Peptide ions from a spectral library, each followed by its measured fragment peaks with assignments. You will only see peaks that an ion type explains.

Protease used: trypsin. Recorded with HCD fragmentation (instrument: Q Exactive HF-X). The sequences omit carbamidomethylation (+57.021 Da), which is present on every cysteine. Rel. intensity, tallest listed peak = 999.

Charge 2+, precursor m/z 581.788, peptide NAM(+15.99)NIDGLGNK
129.104	999	y1-H2O
130.088	357	y1-NH3
147.115	330	y1
158.095	719	a2
186.090	346	b2
261.160	170	y2
316.104	117	b3-NH3
318.182	446	y3
333.127	247	b3
447.175	118	b4
488.289	442	y5
524.770	198	y10(2+)
549.788	141	prec-CH4SO(2+)
603.318	964	y6
716.404	323	y7
830.446	684	y8
913.485	213	y9-CH4SO
977.482	340	y9
Conf.: 99%

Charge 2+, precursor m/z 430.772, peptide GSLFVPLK
117.068	122	a2
120.082	110	imm F
127.052	26	b2-H2O
129.104	101	y1-H2O
130.088	98	y1-NH3
145.063	130	b2
147.115	268	y1
173.131	99	int(SL-CO)
183.152	71	int(PL-CO)
197.131	24	int(VP)
201.126	81	int(SL)
211.147	97	int(PL)
219.152	36	int(FV-CO)
233.168	122	int(LF-CO)
240.137	191	b3-H2O
247.148	25	int(FV)
258.148	44	b3
260.200	123	y2
261.163	98	int(LF)
339.244	38	y3-H2O
344.202	21	int(FVP)
357.254	999	y3
358.742	34	y6(2+)
387.205	14	b4-H2O
405.217	15	b4
421.766	47	prec-H2O(2+)
456.324	321	y4
486.278	20	b5-H2O
603.394	439	y5
716.480	141	y6
Conf.: 99%

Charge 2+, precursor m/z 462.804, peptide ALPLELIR
112.089	11	imm R-NH3
157.136	527	a2
158.096	23	y1-NH3
175.122	126	y1
183.152	365	int(LP-CO)
185.131	155	b2
199.183	13	int(LI-CO)
211.147	194	int(LP)
215.141	12	int(LE-CO)
227.179	10	int(LI)
243.138	17	int(LE)
271.178	11	y2-NH3
282.185	14	b3
288.206	31	y2
340.191	73	int(PLE)
361.734	10	y6-H2O(2+)
370.742	999	y6(2+)
401.293	103	y3
453.278	42	int(LPLE)
512.323	24	y4-H2O
530.336	548	y4
643.422	404	y5
740.476	671	y6
Conf.: 99%

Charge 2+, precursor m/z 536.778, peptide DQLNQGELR
101.073	90	imm Q
175.121	278	y1
216.101	93	a2
226.086	122	b2-H2O
227.069	202	b2-NH3
244.096	999	b2
288.207	245	y2
357.184	78	b3
474.274	327	y4
527.771	87	prec-H2O(2+)
585.303	58	y5-NH3
602.334	244	y5
699.353	121	y6-NH3
716.378	742	y6
812.440	79	y7-NH3
829.465	705	y7
Conf.: 99%

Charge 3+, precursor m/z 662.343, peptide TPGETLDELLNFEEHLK
102.057	183	imm E
110.072	126	imm H
120.083	616	imm F
129.104	162	y1-H2O
130.088	106	y1-NH3
147.115	223	y1
171.116	221	a2
187.072	66	int(GE)
187.146	91	int(TL-CO)
197.131	99	int(TL-H2O)
199.109	119	b2
199.183	162	int(LL-CO)
215.141	75	int(TL)
227.177	64	int(LL)
228.136	157	a3
245.078	104	int(DE)
251.153	77	int(HL)
260.198	108	y2
284.127	167	int(PGE)
385.177	170	b4
397.263	196	y3
401.712	89	y6(2+)
458.734	112	y7(2+)
515.278	72	y8(2+)
526.310	165	y4
543.226	89	int(FEEH)
599.309	82	b6
613.293	183	int(PGETLD)
655.348	418	y5
656.327	168	prec-H2O(3+)
714.341	268	b7
802.420	486	y6
825.363	158	b8-H2O
843.384	580	b8
856.449	80	y14-H2O(2+)
899.439	219	y7-NH3
916.465	999	y7
938.458	203	b9-H2O
956.471	411	b9
1012.510	134	y8-NH3
1029.545	305	y8
Conf.: 98%